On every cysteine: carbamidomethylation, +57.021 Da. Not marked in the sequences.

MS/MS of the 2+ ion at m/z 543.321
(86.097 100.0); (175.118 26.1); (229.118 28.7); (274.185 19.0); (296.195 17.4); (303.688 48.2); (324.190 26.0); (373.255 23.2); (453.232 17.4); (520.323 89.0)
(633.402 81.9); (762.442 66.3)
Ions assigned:
175.118 y1
274.185 y2
373.255 y3
520.323 y4
633.402 y5
762.442 y6
324.190 b3
453.232 b4
296.195 a3
229.118 int. VE
86.097 imm. L/I
Assignment: [Gln->pyro-Glu]-QLVELFVVR (0.99)
Chemical formula: C52H84N12O13
Calculated mass: 1084.6281 Da
Intensity explained: 91%
Backbone bonds with an ion: 6 of 8
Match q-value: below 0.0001

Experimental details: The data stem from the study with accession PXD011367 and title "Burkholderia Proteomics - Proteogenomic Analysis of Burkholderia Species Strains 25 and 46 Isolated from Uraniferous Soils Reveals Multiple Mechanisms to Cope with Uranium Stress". Sample from Burkholderia sp. H5.7(2011). Conditions of this sample: strain: SRS-46; genome: SAMN08567954; material: cells; treatment: untreated (no uranium); dose: 0 µM uranium; time: 1 day; medium: 4 M medium with 0.04% yeast extract. Protease for the digest: trypsin. Measurements were performed with Q Exactive as the instrument.